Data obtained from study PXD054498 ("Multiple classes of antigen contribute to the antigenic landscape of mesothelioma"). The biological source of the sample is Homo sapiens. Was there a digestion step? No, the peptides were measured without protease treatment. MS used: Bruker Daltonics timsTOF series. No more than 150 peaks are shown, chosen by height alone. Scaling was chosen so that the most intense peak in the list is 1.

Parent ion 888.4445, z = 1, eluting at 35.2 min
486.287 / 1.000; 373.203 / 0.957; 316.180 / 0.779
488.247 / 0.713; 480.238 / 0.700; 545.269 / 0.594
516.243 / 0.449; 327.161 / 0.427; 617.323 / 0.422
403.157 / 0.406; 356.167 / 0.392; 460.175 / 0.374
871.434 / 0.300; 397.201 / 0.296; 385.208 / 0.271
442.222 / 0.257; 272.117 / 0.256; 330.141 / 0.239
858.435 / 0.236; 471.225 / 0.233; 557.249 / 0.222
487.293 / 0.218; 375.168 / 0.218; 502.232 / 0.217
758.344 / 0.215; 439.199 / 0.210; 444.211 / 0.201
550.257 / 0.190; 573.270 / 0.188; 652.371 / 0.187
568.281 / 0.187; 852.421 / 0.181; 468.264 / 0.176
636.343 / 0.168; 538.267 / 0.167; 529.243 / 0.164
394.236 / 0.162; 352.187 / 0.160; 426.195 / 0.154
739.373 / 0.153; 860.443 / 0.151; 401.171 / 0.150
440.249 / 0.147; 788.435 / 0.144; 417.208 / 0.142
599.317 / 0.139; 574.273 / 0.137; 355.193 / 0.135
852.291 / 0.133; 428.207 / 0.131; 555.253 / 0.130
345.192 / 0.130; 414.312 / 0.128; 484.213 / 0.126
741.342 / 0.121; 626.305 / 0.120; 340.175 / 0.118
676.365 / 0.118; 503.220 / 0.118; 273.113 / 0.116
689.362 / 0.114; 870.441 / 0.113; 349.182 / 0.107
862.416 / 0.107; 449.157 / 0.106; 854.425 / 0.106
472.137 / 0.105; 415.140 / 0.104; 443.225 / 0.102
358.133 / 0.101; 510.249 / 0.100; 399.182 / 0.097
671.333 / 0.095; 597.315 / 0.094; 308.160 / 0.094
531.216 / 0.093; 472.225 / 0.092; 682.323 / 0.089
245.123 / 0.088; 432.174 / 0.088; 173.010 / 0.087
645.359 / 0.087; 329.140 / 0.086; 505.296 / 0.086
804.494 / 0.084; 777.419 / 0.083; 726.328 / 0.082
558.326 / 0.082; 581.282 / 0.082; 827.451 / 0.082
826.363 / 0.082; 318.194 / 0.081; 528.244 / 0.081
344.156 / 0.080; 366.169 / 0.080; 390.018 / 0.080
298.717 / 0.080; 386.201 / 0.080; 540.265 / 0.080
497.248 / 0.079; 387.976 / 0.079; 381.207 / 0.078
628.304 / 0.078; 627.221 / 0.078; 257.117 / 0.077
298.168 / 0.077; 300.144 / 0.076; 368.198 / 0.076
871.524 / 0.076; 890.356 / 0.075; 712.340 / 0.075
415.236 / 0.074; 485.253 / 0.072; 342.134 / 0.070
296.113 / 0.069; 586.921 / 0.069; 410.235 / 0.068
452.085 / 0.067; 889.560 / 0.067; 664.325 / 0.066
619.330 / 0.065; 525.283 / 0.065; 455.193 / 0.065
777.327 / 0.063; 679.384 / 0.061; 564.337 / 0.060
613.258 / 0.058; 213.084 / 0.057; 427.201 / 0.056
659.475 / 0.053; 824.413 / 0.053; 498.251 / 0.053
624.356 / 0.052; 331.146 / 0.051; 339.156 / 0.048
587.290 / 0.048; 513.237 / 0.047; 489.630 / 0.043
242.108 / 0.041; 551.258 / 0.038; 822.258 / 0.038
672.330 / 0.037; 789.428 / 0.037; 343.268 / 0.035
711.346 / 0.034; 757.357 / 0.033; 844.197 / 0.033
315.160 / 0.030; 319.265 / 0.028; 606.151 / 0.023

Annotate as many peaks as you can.
316.180 (y3), 373.203 (y4), 486.287 (y5), 617.323 (y6), 272.117 (b3), 403.157 (b4), 516.243 (b5), 573.270 (b6), 757.357 (b8), 298.168 (y3-H2O), 355.193 (y4-H2O), 468.264 (y5-H2O), 599.317 (y6-H2O), 555.253 (b6-H2O), 375.168 (a4), 488.247 (a5), 545.269 (a6), 870.441 (parent-H2O), 242.108 (GPS internal), 487.293 (y5 isotope), 574.273 (b6 isotope)

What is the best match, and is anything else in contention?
{"AEAMLGPSL": "99%"}

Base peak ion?
m/z 486.287: y5, the last 5 residues (LGPSL), charge 1+.

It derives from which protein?
Macrophage colony-stimulating factor 1 receptor (CSF1R, P07333), residues 679 to 687.

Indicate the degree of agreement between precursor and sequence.
The theoretical value, m/z 888.4495, yields a relative error of -5.7 ppm.